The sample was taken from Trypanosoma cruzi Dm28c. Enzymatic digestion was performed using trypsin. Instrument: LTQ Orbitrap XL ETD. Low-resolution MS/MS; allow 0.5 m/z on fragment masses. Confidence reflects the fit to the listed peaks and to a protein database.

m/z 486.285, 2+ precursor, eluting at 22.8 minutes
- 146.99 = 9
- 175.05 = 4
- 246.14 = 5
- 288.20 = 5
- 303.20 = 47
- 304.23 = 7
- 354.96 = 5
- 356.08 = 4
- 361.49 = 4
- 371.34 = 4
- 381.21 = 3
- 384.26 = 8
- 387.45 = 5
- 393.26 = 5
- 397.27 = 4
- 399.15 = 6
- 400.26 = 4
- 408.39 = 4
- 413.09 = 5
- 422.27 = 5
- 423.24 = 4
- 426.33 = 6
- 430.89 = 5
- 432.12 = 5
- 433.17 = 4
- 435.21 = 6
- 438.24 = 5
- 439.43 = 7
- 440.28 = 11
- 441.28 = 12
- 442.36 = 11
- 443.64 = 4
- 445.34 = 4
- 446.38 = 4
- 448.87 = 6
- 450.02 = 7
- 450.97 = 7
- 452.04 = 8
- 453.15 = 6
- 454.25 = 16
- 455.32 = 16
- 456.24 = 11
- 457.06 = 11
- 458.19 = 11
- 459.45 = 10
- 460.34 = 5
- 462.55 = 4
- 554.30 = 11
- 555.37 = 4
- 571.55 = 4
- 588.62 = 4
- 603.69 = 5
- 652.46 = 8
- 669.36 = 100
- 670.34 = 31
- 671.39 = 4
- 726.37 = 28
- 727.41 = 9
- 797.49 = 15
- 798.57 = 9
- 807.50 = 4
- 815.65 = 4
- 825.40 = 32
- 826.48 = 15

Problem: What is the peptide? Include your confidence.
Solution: RQVVADGVK
P(correct): 95%

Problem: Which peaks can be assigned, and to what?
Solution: 146.99 (y1+), 246.14 (y2+), 303.20 (y3+), 384.26 (b3+), 455.32 (a4+), 554.30 (b5+), 555.37 (b5+ isotope), 669.36 (b6+), 670.34 (b6+ isotope), 726.37 (b7+), 727.41 (b7+ isotope), 797.49 (a8+ or y8-H2O+), 807.50 (b8-H2O+), 825.40 (b8+), 826.48 (b8+ isotope)

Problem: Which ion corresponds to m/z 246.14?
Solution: The peak at m/z 246.14 is y2+: the last 2 residues (VK), charge 1+.

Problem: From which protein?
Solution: Large ribosomal subunit protein uL6 alpha-beta domain-containing protein (ECC02_000339, A0A7J6YML0), residues 151 to 159 (shared; other genes: 3).

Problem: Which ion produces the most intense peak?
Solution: For m/z 669.36, the assignment is b6+: the first 6 residues (RQVVAD), charge 1+.